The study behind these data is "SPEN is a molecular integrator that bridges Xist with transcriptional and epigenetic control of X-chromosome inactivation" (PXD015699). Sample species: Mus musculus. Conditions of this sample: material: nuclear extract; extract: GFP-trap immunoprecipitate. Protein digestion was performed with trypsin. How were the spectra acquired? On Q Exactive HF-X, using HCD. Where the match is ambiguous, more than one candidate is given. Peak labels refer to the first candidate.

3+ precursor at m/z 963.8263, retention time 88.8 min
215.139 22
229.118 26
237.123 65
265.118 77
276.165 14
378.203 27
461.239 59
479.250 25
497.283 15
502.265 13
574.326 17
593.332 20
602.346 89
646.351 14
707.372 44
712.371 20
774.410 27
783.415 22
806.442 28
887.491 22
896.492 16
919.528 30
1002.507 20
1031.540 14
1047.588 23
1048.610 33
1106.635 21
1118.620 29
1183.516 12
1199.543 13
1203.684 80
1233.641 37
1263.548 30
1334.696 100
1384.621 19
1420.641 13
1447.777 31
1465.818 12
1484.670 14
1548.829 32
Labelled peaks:
ion	m/z
y4	497.283
y6 +SQ	712.371
y7 +A	783.415
y8 +L	896.492
y10 +PL	1106.635
y11 +P	1203.684
y11(2+)	602.346
y19(2+)	1002.507
b2 +VE	229.118
internal PGTFV	502.265
Best match: VEVPGTFVGPPSM(ox)PSGMPPLLASQPQPR
Confidence in the match: 0.55
Other contenders: VEVPGTFVGPPSMPSGM(ox)PPLLASQPQPR (confidence 0.35)
The fragments leave the site open.
From protein: Sal-like protein 4 (Sall4, Q8BX22); Species: Mus musculus